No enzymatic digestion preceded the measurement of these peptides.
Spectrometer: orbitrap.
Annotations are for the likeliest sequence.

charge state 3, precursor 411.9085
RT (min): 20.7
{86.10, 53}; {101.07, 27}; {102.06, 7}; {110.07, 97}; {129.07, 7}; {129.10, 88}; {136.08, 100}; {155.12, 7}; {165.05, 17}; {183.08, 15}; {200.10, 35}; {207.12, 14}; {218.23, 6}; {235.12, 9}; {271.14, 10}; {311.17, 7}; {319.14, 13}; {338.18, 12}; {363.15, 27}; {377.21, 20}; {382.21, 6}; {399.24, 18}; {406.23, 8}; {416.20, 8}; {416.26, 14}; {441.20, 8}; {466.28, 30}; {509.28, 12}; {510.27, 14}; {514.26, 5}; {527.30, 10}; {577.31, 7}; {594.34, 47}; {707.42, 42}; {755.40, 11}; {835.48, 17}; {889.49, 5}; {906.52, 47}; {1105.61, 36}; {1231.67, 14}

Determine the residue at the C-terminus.
Tyrosine (Y)

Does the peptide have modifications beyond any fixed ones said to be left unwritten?
No reportable modification.

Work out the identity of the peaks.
[(338.18, "y(2)"), (466.28, "y(3)"), (594.34, "y(4)"), (707.42, "y(5)"), (835.48, "y(6)"), (906.52, "y(7)"), (1105.61, "y(9)"), (399.24, "b(4)"), (527.30, "b(5)"), (577.31, "y(4)-NH3"), (889.49, "y(7)-NH3"), (311.17, "b(3)-NH3"), (382.21, "b(4)-NH3"), (509.28, "b(5)-H2O"), (510.27, "b(5)-NH3"), (406.23, "parent-NH3³⁺"), (200.10, "int AQ"), (271.14, "int AQA"), (86.10, "imm(L/I)"), (101.07, "imm(Q)"), (136.08, "imm(Y)")]

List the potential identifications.
1) KAQAQLQKRY (very strong, 99%)